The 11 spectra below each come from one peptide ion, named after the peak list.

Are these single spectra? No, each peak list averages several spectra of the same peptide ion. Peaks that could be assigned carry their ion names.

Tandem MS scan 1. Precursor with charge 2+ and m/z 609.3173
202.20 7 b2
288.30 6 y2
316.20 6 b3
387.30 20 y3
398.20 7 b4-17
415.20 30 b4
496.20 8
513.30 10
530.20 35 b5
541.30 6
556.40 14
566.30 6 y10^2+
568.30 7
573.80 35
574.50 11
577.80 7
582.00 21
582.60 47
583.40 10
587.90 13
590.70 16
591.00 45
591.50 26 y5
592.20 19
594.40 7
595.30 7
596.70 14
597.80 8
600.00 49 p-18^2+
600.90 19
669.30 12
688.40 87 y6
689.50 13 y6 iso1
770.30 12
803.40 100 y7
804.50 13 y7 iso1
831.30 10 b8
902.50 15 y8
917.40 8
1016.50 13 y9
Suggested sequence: SNNVDPGFVLR (99%)

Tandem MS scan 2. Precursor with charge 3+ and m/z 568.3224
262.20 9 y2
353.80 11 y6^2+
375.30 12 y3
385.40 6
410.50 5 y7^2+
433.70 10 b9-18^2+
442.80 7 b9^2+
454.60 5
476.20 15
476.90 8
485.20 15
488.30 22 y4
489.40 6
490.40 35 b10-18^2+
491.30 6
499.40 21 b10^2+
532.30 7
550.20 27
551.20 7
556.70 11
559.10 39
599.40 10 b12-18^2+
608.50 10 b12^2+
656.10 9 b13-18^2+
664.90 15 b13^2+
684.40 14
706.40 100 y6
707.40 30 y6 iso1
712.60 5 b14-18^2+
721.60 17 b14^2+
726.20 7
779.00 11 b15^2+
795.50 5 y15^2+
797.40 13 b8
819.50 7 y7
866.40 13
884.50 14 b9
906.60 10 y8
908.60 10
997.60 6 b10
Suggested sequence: ISAHGFLASIFAILDK (99%)

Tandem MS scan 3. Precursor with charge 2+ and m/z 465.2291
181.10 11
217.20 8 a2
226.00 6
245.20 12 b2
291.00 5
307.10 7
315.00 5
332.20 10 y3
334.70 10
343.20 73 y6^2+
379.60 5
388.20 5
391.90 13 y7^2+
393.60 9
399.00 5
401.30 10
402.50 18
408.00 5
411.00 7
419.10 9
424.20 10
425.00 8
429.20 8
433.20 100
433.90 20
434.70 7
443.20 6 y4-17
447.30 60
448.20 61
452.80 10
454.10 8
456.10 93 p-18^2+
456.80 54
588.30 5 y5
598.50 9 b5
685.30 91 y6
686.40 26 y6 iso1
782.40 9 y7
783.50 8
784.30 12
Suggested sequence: M[+15.9949]PPQQANK (99%)

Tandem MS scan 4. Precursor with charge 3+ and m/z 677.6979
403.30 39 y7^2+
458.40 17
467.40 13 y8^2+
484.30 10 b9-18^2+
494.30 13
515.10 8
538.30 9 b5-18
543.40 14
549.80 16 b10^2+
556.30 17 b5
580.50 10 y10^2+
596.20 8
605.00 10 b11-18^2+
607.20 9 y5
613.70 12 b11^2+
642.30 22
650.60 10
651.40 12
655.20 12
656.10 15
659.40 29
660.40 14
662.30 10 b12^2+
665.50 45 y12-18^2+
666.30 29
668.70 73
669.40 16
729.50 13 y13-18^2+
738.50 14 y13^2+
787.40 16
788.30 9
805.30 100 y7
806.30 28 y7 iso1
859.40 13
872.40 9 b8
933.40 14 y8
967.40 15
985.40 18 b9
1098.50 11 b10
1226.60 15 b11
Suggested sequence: LLETVQSTIIQPTIDGM[+15.9949]R (90%)

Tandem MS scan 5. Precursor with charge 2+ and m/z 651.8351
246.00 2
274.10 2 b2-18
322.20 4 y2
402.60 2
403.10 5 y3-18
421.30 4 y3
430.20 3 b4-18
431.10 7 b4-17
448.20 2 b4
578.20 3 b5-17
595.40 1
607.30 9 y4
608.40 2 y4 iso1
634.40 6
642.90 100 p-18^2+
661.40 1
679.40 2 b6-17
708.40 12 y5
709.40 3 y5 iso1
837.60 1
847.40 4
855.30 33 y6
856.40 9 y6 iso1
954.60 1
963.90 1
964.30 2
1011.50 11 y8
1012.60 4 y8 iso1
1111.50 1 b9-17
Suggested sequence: QYGVFTWVFR (99%)

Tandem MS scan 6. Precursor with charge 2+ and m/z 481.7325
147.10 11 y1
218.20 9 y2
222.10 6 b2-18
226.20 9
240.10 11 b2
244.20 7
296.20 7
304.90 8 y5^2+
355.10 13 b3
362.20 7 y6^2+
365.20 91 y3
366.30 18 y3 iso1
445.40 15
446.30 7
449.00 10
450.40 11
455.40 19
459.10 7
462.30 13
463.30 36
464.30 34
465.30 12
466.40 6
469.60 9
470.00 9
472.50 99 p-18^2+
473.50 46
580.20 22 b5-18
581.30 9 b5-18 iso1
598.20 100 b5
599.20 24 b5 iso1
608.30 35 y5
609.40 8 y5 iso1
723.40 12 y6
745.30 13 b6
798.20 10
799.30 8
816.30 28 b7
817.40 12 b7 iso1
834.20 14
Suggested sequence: Q[-17.0265]QDKDFAK (99%)

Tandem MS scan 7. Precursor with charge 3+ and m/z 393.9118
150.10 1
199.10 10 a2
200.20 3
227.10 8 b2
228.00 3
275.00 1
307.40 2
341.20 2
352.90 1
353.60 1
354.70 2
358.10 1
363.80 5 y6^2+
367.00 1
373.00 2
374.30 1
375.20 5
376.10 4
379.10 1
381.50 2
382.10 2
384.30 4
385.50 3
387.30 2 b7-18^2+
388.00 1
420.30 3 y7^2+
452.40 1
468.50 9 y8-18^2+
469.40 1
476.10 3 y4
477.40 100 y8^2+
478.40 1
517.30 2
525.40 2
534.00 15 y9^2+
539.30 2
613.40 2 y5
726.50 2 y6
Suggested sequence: LLNIIHSTIR (99%)

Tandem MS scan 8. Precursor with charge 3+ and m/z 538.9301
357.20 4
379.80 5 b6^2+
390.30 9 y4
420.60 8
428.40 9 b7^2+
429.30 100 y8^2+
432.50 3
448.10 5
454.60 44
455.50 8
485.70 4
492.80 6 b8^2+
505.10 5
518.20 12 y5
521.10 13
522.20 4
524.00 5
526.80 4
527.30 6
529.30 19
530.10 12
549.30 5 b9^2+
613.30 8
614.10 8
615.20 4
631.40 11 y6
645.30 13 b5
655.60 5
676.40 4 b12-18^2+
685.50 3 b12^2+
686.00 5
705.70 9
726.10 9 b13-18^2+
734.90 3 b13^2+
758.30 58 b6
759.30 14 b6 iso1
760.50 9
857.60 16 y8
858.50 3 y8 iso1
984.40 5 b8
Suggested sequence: NHDYDLPEIQGSVK (99%)

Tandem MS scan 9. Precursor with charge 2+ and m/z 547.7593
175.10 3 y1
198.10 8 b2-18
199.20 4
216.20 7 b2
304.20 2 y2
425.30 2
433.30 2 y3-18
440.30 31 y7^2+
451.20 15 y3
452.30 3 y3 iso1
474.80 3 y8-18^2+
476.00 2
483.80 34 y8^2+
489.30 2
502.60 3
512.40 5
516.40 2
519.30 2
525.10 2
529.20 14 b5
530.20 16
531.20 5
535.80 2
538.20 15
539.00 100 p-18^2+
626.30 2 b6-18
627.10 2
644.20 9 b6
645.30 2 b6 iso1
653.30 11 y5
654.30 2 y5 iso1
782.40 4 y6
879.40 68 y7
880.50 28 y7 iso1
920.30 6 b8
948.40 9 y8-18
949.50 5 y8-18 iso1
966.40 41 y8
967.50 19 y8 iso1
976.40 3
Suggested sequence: KSPESDFER (99%)

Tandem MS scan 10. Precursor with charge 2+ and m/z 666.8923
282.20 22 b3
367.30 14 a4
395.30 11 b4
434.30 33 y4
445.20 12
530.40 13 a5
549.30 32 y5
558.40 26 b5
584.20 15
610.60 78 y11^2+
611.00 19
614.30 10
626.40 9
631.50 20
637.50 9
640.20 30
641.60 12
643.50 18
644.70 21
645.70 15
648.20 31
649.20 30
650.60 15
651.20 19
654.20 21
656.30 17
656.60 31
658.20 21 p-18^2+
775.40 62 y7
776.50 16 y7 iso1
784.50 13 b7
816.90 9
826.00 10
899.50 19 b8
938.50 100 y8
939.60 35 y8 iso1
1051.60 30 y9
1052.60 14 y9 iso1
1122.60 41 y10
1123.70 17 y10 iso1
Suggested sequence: LPALYLLDSISK (99%)

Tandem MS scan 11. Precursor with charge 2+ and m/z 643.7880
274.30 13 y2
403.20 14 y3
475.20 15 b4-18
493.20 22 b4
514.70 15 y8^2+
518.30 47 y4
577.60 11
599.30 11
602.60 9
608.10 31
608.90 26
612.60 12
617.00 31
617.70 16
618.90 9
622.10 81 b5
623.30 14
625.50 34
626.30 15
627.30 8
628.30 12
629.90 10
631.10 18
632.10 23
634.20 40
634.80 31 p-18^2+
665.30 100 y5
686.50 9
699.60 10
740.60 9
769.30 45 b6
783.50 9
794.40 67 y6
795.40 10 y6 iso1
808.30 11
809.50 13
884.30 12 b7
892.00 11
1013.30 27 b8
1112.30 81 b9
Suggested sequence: Q[-17.0265]FSFEFDEVR (99%)

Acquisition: The sample is from Schizosaccharomyces pombe. Dissociation method: CID. The fragment scans are low resolution (about ±0.5 m/z).